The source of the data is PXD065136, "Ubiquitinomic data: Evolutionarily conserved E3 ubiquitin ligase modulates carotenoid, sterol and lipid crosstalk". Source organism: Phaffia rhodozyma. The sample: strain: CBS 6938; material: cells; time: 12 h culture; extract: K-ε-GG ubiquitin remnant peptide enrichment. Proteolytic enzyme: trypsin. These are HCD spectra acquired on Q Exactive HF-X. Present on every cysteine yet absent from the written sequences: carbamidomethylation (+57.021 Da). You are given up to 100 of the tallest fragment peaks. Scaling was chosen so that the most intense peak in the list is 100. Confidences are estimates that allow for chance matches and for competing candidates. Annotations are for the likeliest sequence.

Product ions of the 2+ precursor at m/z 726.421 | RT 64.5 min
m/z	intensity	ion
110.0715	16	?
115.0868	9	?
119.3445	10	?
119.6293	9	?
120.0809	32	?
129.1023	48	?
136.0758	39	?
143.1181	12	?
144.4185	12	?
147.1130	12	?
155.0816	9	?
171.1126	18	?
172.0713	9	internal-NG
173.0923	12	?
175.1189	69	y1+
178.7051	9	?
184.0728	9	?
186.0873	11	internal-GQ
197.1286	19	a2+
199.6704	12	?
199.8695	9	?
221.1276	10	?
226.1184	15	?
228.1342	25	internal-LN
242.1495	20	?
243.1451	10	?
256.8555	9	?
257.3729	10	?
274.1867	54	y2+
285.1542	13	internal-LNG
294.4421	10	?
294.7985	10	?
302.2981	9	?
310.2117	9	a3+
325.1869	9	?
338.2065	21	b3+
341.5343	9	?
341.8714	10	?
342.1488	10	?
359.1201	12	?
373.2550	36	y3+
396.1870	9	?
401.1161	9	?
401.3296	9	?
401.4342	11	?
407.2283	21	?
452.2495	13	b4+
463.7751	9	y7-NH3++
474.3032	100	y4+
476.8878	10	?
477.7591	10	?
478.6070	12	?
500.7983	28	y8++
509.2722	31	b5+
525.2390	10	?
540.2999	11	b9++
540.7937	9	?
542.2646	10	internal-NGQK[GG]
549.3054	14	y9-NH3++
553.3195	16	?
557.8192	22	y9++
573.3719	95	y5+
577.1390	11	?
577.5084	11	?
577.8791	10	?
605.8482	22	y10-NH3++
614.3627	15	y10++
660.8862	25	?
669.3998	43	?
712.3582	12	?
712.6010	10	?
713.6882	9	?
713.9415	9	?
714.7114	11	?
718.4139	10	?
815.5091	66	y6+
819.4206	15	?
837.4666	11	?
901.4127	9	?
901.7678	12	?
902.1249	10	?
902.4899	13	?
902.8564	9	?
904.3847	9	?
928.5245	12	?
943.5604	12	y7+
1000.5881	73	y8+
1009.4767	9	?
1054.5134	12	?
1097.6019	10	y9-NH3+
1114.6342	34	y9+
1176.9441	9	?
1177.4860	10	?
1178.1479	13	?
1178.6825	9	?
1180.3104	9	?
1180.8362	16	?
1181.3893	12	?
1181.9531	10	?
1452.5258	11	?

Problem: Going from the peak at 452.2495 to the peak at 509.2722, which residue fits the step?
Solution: The spacing of 57.0227 matches glycine (G), whose residue mass is 57.0215.

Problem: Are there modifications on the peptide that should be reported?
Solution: Yes, it has cyclisation to pyroglutamate on the N-terminus and a diglycine remnant of ubiquitin on K7.

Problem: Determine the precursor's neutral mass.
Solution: 1450.827 Da, obtained as 2 × (m/z − 1.00728).

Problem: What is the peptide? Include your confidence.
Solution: [Gln->pyro-Glu]-QILNGQK[GG]VTVVR
Conf.: 99%